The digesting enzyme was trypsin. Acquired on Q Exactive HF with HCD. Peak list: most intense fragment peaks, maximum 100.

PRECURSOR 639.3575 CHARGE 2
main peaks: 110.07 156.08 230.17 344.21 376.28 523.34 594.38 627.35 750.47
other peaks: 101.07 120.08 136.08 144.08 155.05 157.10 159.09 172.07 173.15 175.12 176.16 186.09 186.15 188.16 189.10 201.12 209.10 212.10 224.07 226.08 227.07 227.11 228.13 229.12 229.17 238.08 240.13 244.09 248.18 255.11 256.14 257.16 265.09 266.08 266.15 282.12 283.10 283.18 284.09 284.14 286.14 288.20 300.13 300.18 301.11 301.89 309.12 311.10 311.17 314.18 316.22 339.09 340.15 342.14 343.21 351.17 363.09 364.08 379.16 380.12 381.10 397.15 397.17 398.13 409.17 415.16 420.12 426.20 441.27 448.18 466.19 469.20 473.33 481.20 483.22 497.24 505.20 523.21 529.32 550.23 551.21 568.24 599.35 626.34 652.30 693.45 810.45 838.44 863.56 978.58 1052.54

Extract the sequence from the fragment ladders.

Precursor at m/z 639.3575 and 2+, hence neutral mass 1276.700 Da.

y-ion series, C-terminus onward, starting at 19.018 (water plus a proton):
y1 376.28: +357.26 = K(+229.16)
y2 523.34: +147.06 = F
y3 594.38: +71.04 = A
y4 693.45: +99.07 = V
y5 750.47: +57.02 = G
y6 863.56: +113.09 = L/I
y7 978.58: +115.02 = D
From: last y ion; to: whole peptide (MH+); difference: 299.13 = a gap, left open

b series, read from the N-terminus, starting from a proton (1.007):
b2 172.07: +171.06 = a gap consistent with G + N
b3 300.13: +128.06 = Q
b4 415.16: +115.03 = D

These steps get as far as <gap 171.06>QDLGVAFK(tmt), leaving the gaps open. L = Leu or Ile.

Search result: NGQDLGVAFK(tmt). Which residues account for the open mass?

171.06 Da is NG, whose residues add up to 171.064.
The whole peptide comes to 1276.698 Da, against 1276.700 measured.

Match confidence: 99%
Fragment matches:
101.07: imm. Q
120.08: imm. F
144.08: a2
155.05: b2-NH3
172.07: b2
228.13: int(GVA)
230.17: cleaved tag
282.12: b3-H2O
283.10: b3-NH3
286.14: int(DLG)
300.13: b3
301.11: int(GQD)
376.28: y1
397.15: b4-H2O
398.13: b4-NH3
415.16: b4
523.34: y2
568.24: b6-NH3
594.38: y3
693.45: y4
750.47: y5
863.56: y6
978.58: y7